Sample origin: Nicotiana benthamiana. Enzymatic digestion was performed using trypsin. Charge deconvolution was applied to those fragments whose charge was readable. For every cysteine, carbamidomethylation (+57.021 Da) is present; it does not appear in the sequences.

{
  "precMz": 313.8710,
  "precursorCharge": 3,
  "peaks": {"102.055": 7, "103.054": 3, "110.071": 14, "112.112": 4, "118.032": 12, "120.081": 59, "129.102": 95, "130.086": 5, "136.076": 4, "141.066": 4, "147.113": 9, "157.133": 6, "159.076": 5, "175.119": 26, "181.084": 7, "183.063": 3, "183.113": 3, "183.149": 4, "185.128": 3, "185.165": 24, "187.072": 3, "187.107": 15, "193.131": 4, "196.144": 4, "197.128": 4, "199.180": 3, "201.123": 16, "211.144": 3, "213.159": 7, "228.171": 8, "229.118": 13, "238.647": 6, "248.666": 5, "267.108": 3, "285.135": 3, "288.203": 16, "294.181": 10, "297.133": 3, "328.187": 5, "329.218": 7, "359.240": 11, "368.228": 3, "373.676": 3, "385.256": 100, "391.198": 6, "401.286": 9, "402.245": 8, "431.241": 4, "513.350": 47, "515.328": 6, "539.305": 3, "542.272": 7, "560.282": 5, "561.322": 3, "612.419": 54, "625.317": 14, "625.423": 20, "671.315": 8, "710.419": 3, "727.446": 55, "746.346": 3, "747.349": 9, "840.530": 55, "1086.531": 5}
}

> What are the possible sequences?
VLDVKPLR
Confidence: almost certain

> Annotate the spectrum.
[(175.119, "y1+"), (183.149, "int(PL-CO)"), (185.165, "a2+"), (193.131, "y3++"), (201.123, "int(LD-CO)"), (211.144, "int(PL)"), (213.159, "b2+"), (228.171, "int(VK)"), (229.118, "int(LD)"), (248.666, "y4-NH3++"), (288.203, "y2+"), (328.187, "b3+"), (368.228, "y3-NH3+"), (385.256, "y3+"), (513.350, "y4+"), (612.419, "y5+"), (710.419, "y6-NH3+"), (727.446, "y6+"), (840.530, "y7+")]

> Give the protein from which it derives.
Histone-lysine N-methyltransferase, H3 lysine-9 specific SUVH1 (SUVH1, Q93YF5, Nicotiana tabacum), residues 20 to 27 (other genes whose proteins hold it: 2).

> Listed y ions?
y1, y2, y3, y4, y5, y6 and y7.

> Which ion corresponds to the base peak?
mz=385.256; ion=y3+; description=the last 3 residues (PLR), charge 1+

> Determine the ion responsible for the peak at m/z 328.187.
At m/z 328.187: b3+, corresponding to the first 3 residues (VLD), charge 1+.